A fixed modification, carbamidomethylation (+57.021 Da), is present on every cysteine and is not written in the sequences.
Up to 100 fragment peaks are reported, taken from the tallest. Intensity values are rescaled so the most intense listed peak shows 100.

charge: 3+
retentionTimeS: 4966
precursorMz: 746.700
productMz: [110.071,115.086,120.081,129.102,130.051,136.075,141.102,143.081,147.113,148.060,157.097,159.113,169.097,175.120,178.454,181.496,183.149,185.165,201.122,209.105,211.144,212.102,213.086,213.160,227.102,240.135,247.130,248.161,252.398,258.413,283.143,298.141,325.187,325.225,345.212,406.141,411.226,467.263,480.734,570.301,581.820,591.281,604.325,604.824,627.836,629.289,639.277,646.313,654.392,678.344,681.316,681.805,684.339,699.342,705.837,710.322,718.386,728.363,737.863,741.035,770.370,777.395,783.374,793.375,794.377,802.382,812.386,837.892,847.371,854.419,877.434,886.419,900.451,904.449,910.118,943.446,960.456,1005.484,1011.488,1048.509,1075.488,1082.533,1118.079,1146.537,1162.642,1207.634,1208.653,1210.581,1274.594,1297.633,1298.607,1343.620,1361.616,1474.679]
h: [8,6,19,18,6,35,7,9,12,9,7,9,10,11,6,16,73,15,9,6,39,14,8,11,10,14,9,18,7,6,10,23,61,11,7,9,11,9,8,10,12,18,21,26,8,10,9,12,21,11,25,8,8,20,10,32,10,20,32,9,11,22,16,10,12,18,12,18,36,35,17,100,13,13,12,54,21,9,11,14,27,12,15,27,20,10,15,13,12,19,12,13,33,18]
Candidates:
1. AAPINPAELSQADIHAMWM[+15.9949]R	0.55
2. AAPINPAELSQADIHAM[+15.9949]WMR	0.45
Source protein: Alveolin domain containing intermediate filament IMC1 (ALV1, A0A125YFV7) | Precursor neutral mass: 2237.078 Da
Identified fragments, assuming the first: 110.071 is H immonium; 115.086 is a2; 143.081 is b2; 175.120 is y1; 240.135 is b3; 283.143 is NPA internal; 298.141 is PAE internal; 325.187 is PIN internal; 411.226 is PAEL internal; 467.263 is b5; 480.734 is y7++; 629.289 is y10-NH3++; 639.277 is y4; 646.313 is y5-CH4SO; 681.316 is y11++; 699.342 is y18+++; 710.322 is y5; 737.863 is y12++; 741.035 is precursor-NH3+++; 783.374 is y6-CH4SO; 793.375 is y13-H2O++; 802.382 is y13++; 837.892 is y14++; 847.371 is y6; 854.419 is y15-CH4SO++; 886.419 is y15++; 943.446 is y16++; 960.456 is y7; 1011.488 is y8-CH4SO; 1048.509 is y18++; 1075.488 is y8; 1082.533 is y9-CH4SO; 1146.537 is y9; 1210.581 is y10-CH4SO; 1274.594 is y10; 1343.620 is y11-H2O; 1361.616 is y11; 1474.679 is y12

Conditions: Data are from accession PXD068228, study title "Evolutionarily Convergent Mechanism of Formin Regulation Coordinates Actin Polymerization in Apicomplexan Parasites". Origin (species): Toxoplasma gondii ME49. Recorded for this sample: strain: ME49; extract: in-gel tryptic digest. Digestion of the proteins employed trypsin. Run on Orbitrap Eclipse.